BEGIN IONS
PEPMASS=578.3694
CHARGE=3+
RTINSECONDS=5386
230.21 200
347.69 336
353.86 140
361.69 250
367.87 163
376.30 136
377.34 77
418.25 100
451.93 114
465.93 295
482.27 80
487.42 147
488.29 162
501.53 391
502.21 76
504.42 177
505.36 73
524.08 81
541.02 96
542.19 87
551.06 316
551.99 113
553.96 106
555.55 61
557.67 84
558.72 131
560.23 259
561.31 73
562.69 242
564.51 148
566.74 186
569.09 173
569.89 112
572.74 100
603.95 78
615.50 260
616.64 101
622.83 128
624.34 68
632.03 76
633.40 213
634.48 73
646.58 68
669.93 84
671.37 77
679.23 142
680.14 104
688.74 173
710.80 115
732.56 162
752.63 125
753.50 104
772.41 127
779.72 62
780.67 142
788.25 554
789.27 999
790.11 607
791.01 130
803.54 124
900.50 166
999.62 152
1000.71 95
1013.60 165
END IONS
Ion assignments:
376.30	y1
504.42	y2
633.40	y3
732.56	y4
803.54	y5
451.93	y6(2+)
999.62	y7
367.87	b2(2+)
465.93	b4(2+)
501.53	b5(2+)
551.06	b6(2+)
615.50	b7(2+) or y3-H2O
572.74	precursor-H2O(3+)
505.36	y2 M+1
634.48	y3 M+1
1000.71	y7 M+1
Proposed peptides: {"[TMT6plex]-FK[TMT6plex]PVAVEQK[TMT6plex]": 0.99}
PTMs: a TMT 6/10/11-plex tag on the N-terminus, a TMT 6/10/11-plex tag on K2 and a TMT 6/10/11-plex tag on K9; Calculated monoisotopic mass: 1732.0856 Da; Mass error: +0.5 ppm; Cleavages seen: 7 of 8

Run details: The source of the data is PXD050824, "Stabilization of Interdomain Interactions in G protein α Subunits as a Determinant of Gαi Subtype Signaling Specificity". Taxonomy: Homo sapiens. Digestion protease: trypsin. For these measurements the instrument was Orbitrap Fusion and fragmentation was done by CID. Expect fragment mass errors of up to 0.5 m/z.